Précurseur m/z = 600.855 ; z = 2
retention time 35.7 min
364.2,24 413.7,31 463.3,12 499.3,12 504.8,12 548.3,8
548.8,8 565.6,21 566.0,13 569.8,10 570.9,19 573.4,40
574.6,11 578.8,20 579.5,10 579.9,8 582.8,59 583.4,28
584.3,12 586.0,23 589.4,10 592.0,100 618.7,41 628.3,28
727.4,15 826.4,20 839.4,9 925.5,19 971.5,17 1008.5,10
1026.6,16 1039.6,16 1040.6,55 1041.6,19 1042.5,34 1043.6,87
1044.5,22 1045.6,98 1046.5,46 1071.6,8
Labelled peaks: 573.4 is y5 | 839.4 is y7 +HE | 499.3 is b2 +[TMTpro]-GH | 628.3 is b3 +E | 727.4 is b4 +V | 364.2 is b4²⁺ | 826.4 is b5 +V | 413.7 is b5²⁺ | 925.5 is b6 +V | 463.3 is b6²⁺ | 1026.6 is b7 +T | 1008.5 is b7-H2O | 592.0 is parent-H2O²⁺ | 574.6 is y5+i
Rank 1: [TMTpro]-GHEVVVTR [0.99]
Mods: a TMTpro tag on the N-terminus
Elemental formula: C46[13C]7H90N14[15N]2O15
Backbone bonds with an ion: 7 of 7
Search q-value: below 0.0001
Neutral mass: 1199.695 Da

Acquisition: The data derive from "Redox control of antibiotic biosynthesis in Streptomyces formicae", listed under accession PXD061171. Origin (species): Streptomyces formicae. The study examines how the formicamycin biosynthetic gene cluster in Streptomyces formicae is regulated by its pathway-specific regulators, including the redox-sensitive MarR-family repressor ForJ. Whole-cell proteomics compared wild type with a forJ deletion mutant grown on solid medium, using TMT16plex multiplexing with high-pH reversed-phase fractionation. Experimental condition: material: whole-cell biomass; medium: SFM agar; time: 5 days growth. Digestion protease: trypsin. For these measurements the instrument was Orbitrap Eclipse and fragmentation was done by CID. Fragment masses are of low resolution, good to about 0.5 m/z.